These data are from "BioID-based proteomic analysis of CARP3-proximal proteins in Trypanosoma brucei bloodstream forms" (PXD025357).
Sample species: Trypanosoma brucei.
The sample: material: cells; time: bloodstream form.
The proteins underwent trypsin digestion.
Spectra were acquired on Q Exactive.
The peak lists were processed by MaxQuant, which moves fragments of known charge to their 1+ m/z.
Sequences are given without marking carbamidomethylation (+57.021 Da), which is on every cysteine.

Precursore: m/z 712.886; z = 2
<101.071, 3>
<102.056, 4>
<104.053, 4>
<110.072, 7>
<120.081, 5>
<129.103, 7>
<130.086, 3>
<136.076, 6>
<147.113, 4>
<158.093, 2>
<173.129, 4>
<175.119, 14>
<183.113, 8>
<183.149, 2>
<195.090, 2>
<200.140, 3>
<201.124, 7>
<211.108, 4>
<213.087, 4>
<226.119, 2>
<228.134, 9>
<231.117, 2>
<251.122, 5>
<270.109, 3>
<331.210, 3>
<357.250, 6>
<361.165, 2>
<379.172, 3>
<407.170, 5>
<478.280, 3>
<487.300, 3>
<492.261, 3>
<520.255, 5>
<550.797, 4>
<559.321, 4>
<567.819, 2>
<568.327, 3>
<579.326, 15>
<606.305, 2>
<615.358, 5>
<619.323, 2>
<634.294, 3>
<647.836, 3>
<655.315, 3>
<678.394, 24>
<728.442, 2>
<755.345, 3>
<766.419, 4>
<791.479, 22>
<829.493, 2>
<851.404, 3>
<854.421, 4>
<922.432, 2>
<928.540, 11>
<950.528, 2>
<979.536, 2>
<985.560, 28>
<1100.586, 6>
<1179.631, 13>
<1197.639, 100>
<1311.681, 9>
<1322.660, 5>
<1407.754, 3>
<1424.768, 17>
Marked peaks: y1 +R 175.119 | y3 +GV 331.210 | y4 +F 478.280 | y5 +T 579.326 | y6 +V 678.394 | y7 +L 791.479 | y8 +H 928.540 | y9 +G 985.560 | y10 +D 1100.586 | y10(2+) 550.797 | y11 +P 1197.639 | y12 +N 1311.681 | b2 +LN 228.134 | b6 634.294 | y1-17 158.093 | y11-18 1179.631 | y12-17(2+) 647.836 | b2-17 211.108 | a2 200.140 | p 1424.768 | int(VT-28) 173.129 | int(VT-18) 183.113 | int(GH) 195.090 | int(VT) 201.124 | int(PD) 213.087 | int(PDG) 270.109 | int(PDGH) 407.170 | int(PDGHL) 520.255 | int(PDGHLV) 619.323 | immonium H 110.072 | immonium F 120.081
Plausible peptides: {"LNPDGHLVTFGVR": "confident"}
Mods: none; Chemical formula: C64H101N19O18; Calculated monoisotopic mass: 1423.7572 Da; Matched intensity: 76%; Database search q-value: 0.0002; Organism: Trypanosoma brucei